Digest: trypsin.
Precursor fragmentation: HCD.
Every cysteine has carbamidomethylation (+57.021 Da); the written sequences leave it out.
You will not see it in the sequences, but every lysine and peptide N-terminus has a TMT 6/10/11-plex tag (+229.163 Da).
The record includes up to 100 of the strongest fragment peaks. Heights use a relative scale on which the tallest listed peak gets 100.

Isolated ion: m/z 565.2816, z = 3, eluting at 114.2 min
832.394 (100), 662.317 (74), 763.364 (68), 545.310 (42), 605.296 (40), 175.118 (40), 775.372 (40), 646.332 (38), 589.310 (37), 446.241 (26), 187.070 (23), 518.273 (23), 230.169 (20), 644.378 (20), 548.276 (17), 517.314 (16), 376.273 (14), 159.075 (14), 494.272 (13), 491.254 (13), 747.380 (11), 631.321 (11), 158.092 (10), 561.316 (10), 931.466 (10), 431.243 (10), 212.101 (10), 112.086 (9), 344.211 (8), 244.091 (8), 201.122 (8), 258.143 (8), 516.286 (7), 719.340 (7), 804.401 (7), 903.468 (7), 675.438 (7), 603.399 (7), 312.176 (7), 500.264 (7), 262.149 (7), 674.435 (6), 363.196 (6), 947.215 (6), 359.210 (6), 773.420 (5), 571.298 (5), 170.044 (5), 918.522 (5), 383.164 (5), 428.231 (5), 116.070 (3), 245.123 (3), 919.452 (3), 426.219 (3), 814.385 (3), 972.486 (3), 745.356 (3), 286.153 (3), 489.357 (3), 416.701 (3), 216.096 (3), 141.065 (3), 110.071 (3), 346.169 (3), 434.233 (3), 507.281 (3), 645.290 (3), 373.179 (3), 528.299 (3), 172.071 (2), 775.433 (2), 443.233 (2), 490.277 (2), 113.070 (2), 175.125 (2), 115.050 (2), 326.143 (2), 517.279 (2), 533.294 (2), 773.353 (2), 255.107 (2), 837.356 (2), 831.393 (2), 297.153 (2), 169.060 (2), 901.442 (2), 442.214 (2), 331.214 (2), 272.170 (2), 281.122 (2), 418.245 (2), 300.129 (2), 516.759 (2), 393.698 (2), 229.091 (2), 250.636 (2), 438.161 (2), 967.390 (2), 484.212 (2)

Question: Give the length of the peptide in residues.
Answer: 17 residues long.

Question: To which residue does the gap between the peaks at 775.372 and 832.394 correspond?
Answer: The difference is 57.022, which corresponds to glycine (G), residue mass 57.021.

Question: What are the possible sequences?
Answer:
1. NSSAGEGVTGGGGATSR 0.99

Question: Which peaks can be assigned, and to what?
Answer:
112.086 → imm R-NH3
115.050 → int(GG)
141.065 → int(SA-H2O)
158.092 → y1-NH3
159.075 → int(SA)
169.060 → int(GE-H2O)
172.071 → int(GGG)
175.118 → y1
187.070 → int(GE)
201.122 → int(VT)
216.096 → int(SAG)
229.091 → int(GGGG)
230.169 → cleaved tag
244.091 → int(GEG)
245.123 → y2-NH3
258.143 → int(GVT)
262.149 → y2
344.211 → b1
346.169 → y3-NH3
363.196 → y3
373.179 → y9-H2O 2+
431.243 → b2
434.233 → y4
490.277 → a3
491.254 → y5
500.264 → b3-H2O
518.273 → b3
548.276 → y6
561.316 → a4
571.298 → b4-H2O
589.310 → b4
605.296 → y7
645.290 → y8-NH3
646.332 → b5
662.317 → y8
745.356 → y9-H2O
747.380 → a6
763.364 → y9
775.372 → b6
804.401 → a7
814.385 → b7-H2O
832.394 → b7
901.442 → y11-H2O
903.468 → a8
919.452 → y11
931.466 → b8

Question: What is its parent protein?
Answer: Uncharacterized protein (CHLRE_03g181100v5, A0A2K3DXS8), residues 451 to 467.

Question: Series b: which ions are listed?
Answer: b1, b2, b3, b4, b5, b6, b7 and b8.

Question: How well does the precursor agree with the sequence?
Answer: Error 0.0 ppm vs. calculated m/z 565.2816.